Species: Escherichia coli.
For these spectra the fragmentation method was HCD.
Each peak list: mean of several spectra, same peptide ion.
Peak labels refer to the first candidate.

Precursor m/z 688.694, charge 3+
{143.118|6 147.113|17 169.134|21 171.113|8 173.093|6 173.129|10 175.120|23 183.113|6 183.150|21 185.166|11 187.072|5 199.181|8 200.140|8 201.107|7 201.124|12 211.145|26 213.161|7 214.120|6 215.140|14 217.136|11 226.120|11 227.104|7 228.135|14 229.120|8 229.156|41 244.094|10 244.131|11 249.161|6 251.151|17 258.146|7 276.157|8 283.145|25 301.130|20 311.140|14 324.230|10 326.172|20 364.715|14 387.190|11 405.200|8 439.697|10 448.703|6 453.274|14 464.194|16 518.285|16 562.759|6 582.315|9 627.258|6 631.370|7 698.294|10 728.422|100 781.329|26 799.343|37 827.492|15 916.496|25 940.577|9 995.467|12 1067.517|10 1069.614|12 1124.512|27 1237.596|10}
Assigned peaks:
147.113: y1
276.157: y2
405.200: y3
518.285: y4
631.370: y5
728.422: y6
364.715: y6++
827.492: y7
940.577: y8
1069.614: y9
301.130: b2
464.194: b3
627.258: b4
698.294: b5
799.343: b6
448.703: b7++
995.467: b8
1124.512: b9
562.759: b9++
1237.596: b10
258.146: y2-H2O
387.190: y3-H2O
781.329: b6-H2O
439.697: b7-H2O++
173.093: internal AT
183.150: internal PL-CO
185.166: internal LV-CO
201.124: internal VE-CO
211.145: internal PL
213.161: internal LV
229.120: internal VE
324.230: internal PLL
326.172: internal PVE
453.274: internal PLLE
582.315: internal PLLEE
Best candidate: YHYYATPVELVPLLEEK [99%]
PTMs: none
Molecular formula: C99H146N20O28
Intensity explained: 63%
Source protein: Uncharacterized tRNA/rRNA methyltransferase LasT (lasT, P37005)
Position in protein: 85-101
Taxon: Escherichia coli
Residues whose order the peaks leave open: Y1-H2